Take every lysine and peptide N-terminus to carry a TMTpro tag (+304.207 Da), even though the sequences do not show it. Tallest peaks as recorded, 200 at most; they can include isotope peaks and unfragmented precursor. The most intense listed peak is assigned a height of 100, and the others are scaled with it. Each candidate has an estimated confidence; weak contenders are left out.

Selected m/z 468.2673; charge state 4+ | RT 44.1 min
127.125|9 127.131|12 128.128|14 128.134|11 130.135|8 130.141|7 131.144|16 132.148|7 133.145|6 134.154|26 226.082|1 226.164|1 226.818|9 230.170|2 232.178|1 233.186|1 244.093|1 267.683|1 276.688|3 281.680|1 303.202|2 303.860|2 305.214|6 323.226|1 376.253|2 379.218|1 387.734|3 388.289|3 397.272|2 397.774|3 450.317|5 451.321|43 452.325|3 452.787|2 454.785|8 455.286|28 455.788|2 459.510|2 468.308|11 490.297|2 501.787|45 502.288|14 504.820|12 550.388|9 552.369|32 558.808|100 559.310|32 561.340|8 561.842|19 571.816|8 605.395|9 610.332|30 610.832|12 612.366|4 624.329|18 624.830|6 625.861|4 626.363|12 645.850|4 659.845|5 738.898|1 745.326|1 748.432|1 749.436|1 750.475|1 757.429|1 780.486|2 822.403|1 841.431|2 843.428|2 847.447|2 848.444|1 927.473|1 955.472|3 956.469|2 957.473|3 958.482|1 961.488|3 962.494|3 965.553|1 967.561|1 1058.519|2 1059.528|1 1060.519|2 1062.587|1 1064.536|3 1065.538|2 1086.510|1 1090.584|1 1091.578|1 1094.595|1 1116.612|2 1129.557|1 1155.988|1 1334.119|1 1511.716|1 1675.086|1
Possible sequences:
1) ANQRLDNMATK: 0.99
Mods: only the fixed ones | Chemical formula: C66[13C]14H138N20[15N]4O24S | Mass error: +0.7 ppm | Matched intensity: 64% | Order not fixed by the main ion series: Q3-R4, L5-D6
Fragment annotation: [(558.808, "b7^2+"), (501.787, "b6^2+"), (451.321, "y1"), (552.369, "y2"), (559.310, "b7^2+ M+1"), (134.154, "reporter"), (624.329, "b8^2+"), (131.144, "reporter"), (502.288, "b6^2+ M+1"), (128.128, "reporter"), (127.131, "reporter"), (128.134, "reporter"), (127.125, "reporter"), (605.395, "y3-H2O"), (130.135, "reporter"), (130.141, "reporter"), (132.148, "reporter"), (624.830, "b8^2+ M+1"), (133.145, "reporter"), (305.214, "cleaved tag"), (659.845, "b9^2+"), (276.688, "y2^2+"), (387.734, "b4^2+"), (452.325, "y1 M+1"), (376.253, "b1"), (1116.612, "b7"), (490.297, "b2"), (303.202, "y3-H2O^2+"), (757.429, "b4-NH3"), (738.898, "y10-H2O^2+"), (267.683, "y2-H2O^2+"), (379.218, "b4-NH3^2+"), (226.164, "y1^2+")]

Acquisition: Cleaved with trypsin. Note that the instrument was Orbitrap Fusion Lumos.